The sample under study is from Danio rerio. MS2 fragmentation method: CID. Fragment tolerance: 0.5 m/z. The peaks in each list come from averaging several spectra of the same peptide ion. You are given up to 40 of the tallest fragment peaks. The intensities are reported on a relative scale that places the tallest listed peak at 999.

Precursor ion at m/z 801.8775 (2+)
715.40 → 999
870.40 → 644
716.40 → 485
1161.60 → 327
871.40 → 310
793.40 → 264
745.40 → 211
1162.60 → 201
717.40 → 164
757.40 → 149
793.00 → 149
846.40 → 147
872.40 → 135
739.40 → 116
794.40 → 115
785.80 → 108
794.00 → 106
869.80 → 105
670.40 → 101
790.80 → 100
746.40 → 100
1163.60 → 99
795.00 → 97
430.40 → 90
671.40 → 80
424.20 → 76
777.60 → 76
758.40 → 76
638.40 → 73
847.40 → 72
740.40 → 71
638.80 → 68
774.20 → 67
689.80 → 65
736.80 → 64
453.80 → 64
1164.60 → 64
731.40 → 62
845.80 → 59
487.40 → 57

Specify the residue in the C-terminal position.
The residue is lysine (K).

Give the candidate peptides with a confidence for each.
(+42.01)-ALTNPMSMPMGPWK (almost certain, 99%)

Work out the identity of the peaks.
{"b4-H2O": 424.20, "y3": 430.40, "y4": 487.40, "y11^2": 638.40, "b6": 670.40, "y6": 715.40, "y6 M+1": 716.40, "b7-H2O": 739.40, "y13^2": 745.40, "b7": 757.40, "b7 M+1": 758.40, "precursor-H2O^2": 793.00, "y7": 846.40, "y7 M+1": 847.40, "b8-H2O": 870.40, "b8-H2O M+1": 871.40, "y10": 1161.60, "y10 M+1": 1162.60}

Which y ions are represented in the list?
y3, y4, y6, y7, y10, y11 and y13.

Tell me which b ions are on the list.
b6 and b7.

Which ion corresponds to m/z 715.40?
mz=715.40; ion=y6; description=the last 6 residues (PMGPWK), charge 1+

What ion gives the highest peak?
The peak at m/z 715.40 comes from y6, that is, the last 6 residues (PMGPWK), charge 1+.